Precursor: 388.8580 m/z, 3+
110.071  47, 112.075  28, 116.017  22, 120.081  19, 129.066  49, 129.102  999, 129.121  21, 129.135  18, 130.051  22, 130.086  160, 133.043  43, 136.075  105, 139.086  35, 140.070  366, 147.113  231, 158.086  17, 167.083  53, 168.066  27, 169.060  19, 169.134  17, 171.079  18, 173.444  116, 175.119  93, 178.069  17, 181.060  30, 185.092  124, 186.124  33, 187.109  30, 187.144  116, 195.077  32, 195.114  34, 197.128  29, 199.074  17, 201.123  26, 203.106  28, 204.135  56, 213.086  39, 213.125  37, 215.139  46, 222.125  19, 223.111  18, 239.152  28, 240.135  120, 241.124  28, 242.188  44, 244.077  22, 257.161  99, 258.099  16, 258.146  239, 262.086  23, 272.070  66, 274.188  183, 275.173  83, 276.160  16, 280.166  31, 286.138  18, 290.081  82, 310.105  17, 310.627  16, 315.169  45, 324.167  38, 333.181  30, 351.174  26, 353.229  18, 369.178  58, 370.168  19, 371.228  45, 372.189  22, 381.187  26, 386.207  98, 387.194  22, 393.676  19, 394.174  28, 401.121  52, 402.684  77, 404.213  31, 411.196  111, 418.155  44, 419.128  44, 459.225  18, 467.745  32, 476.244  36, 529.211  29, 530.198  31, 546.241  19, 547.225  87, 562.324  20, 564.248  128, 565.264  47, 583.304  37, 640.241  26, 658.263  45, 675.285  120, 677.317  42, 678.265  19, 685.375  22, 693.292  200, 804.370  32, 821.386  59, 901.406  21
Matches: {"ETLKEC(+57.02)EQK": "high"}
Monoisotopic mass: 1163.5492 Da
Mass error: +2.5 ppm
Backbone bonds with an ion: 7 of 8
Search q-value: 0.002
Organism: Fusobacterium nucleatum
Order not fixed by the main ion series: E1-T2
Identified fragments:
m/z 129.10: y1-H2O
m/z 130.09: y1-NH3
m/z 133.04: imm(C(cam))
m/z 147.11: y1
m/z 203.11: a2
m/z 213.09: b2-H2O
m/z 257.16: y2-H2O
m/z 258.15: y2-NH3
m/z 275.17: y2
m/z 371.23: internal LKE
m/z 381.19: b6++
m/z 386.21: y3-H2O
m/z 387.19: y3-NH3
m/z 402.68: y6-NH3++
m/z 404.21: y3
m/z 411.20: y6++
m/z 419.13: internal EC(+57.02)E
m/z 459.23: y7-NH3++
m/z 467.75: y7++
m/z 546.24: y4-H2O
m/z 547.23: y4-NH3
m/z 564.25: y4
m/z 583.30: b5-H2O
m/z 675.29: y5-H2O
m/z 693.29: y5
m/z 804.37: y6-NH3
m/z 821.39: y6

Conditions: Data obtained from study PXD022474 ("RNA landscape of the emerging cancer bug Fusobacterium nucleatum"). Sample: Fusobacterium nucleatum subsp. nucleatum ATCC 23726. Digestion of the proteins employed trypsin. Spectra were recorded on Orbitrap Fusion using HCD fragmentation.